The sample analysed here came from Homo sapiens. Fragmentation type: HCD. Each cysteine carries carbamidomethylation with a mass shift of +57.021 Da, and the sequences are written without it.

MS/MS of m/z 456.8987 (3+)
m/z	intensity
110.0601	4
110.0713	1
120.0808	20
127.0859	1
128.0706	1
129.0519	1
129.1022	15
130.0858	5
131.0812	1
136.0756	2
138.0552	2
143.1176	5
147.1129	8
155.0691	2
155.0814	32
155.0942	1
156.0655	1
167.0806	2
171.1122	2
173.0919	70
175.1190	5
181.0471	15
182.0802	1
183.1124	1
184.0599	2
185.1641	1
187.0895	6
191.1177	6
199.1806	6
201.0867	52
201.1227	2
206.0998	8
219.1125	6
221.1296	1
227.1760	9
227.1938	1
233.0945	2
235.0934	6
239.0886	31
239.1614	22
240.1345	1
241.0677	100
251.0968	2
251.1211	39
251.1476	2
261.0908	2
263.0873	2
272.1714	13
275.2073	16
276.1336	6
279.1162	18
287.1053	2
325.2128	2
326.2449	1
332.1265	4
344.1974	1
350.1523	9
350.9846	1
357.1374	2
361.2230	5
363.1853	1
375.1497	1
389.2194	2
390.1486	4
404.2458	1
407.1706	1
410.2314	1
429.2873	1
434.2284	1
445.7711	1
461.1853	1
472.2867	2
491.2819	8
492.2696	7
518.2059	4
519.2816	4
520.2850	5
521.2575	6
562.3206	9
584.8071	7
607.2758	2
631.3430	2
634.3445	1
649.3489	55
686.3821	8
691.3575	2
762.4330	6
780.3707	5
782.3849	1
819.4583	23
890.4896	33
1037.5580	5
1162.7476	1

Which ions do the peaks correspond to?
mz,ion
120.0808,Imm-F
129.1022,y1-H2O
130.0858,y1-NH3
143.1176,internal GI-CO
147.1129,y1
171.1122,internal GI
173.0919,a2
183.1124,internal IS-H2O
191.1177,internal FA-CO
201.0867,b2
201.1227,internal IS
219.1125,internal FA
233.0945,internal EM-CO
251.1211,internal MF-CO
261.0908,internal EM
275.2073,y2
276.1336,internal FAG
279.1162,internal MF
332.1265,b3
350.1523,internal MFA
375.1497,internal SASE
389.2194,internal FAGI
404.2458,y3
407.1706,internal MFAG
410.2314,y8^2+
461.1853,b4-H2O
491.2819,y4
519.2816,y10^2+
562.3206,y5
584.8071,y11^2+
631.3430,y6-H2O
649.3489,y6
762.4330,y7
819.4583,y8
890.4896,y9
1037.5580,y10

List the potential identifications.
#1 AEMFAGISASEKK (0.99)